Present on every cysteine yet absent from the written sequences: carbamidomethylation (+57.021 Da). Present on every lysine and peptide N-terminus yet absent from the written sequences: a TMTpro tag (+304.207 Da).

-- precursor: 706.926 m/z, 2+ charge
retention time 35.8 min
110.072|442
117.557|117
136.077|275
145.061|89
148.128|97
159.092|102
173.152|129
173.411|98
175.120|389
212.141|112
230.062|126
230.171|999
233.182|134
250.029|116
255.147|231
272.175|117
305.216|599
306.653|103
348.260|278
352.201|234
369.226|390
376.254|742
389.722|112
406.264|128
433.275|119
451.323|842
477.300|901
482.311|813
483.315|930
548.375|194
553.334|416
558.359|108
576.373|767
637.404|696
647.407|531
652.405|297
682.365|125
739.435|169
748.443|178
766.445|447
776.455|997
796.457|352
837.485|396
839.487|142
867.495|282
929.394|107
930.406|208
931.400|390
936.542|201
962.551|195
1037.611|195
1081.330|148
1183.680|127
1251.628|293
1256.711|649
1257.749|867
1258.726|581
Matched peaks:
y1 +K 451.323
y2 +W 637.404
y3 +E 766.445
y4 +A 837.485
y5 +V 936.542
y6 +T 1037.611
b1 +A 376.254
b2 +T 477.300
b3 +V 576.373
b4 +A 647.407
b5 +E 776.455
b6 +W 962.551
y3-H2O 748.443
b3-H2O 558.359
a1 348.260
a3 548.375
imm. W 159.092
whole tag 305.216
Best candidate: ATVAEWK (prob. 99%)
PTMs: only the fixed ones; Calculated monoisotopic mass: 1411.8320 Da; Intensity explained: 42%; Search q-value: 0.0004; Protein: Spectrin beta chain (Sptbn2, Q68FG2); Position in protein: 1770-1776; Precursor neutral mass: 1411.837 Da

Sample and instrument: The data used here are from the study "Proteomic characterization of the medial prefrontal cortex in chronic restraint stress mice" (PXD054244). The analysed material came from Mus musculus. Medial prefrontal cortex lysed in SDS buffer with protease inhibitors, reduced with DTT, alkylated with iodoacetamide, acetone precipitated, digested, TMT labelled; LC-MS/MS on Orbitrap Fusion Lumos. Proteolytic enzyme: trypsin. Analysis was carried out on Orbitrap Fusion Lumos.